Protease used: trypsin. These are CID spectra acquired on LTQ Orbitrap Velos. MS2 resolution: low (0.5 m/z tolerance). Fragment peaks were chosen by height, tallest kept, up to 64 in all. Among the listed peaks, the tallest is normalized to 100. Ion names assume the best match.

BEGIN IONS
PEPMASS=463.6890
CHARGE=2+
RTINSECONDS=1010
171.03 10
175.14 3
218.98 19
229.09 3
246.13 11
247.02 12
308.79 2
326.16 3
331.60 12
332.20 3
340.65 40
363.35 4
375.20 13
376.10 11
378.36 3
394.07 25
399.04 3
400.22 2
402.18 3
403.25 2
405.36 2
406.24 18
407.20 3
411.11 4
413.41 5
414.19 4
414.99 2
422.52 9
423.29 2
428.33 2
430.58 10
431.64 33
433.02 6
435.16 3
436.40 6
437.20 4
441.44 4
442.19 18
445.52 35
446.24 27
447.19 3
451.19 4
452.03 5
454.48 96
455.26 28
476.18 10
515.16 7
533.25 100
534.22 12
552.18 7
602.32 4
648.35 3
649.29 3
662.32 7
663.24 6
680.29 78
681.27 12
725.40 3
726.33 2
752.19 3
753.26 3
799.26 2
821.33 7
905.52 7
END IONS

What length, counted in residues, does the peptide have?
8 residues.

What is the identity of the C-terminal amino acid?
Arginine (R).

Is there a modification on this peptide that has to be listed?
Reportable modification: yes; oxidation on M3.

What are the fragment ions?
[(175.14, "y1"), (218.98, "a2"), (246.13, "y2"), (247.02, "b2"), (331.60, "y6-H2O²⁺"), (340.65, "y6²⁺"), (375.20, "y3"), (394.07, "b3"), (406.24, "y7²⁺"), (433.02, "b4-H2O"), (451.19, "b4"), (454.48, "p-H2O²⁺"), (476.18, "y4"), (515.16, "y5-H2O"), (533.25, "y5"), (534.22, "y5+i"), (552.18, "b5"), (662.32, "y6-H2O"), (680.29, "y6"), (752.19, "b7")]

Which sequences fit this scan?
DMM[Oxidation]GTEAR - 99%

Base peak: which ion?
The peak at m/z 533.25 comes from y5, that is, the last 5 residues (GTEAR), charge 1+.

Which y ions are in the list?
y1, y2, y3, y4, y5, y6 and y7.

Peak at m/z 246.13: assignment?
At m/z 246.13 the ion is y2, which denotes the last 2 residues (AR), charge 1+.

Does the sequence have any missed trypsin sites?
None.